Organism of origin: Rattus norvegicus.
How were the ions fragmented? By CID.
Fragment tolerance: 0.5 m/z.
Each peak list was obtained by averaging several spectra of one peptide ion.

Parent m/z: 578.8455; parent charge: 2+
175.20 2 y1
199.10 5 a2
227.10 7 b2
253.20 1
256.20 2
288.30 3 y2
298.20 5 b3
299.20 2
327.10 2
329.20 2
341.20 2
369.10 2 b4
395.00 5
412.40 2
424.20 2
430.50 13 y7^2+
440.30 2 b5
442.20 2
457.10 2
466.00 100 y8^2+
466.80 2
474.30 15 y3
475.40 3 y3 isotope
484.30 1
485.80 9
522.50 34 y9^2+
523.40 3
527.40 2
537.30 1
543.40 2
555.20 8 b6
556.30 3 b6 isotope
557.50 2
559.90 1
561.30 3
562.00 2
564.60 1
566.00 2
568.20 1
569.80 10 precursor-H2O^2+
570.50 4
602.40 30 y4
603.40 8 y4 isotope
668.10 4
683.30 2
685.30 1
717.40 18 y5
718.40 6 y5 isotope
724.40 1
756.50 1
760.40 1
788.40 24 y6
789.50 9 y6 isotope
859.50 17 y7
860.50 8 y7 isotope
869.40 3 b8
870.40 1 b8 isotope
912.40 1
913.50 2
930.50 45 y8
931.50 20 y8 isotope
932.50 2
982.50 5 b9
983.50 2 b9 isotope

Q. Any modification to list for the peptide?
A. None to report.

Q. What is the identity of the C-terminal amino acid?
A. Arginine, written R.

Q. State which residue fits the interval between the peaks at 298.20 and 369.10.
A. The spacing of 70.90 matches alanine (A), whose residue mass is 71.04.

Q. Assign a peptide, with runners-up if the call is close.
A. ILAAADKWLR (0.99)

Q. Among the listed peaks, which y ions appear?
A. y1, y2, y3, y4, y5, y6, y7, y8 and y9.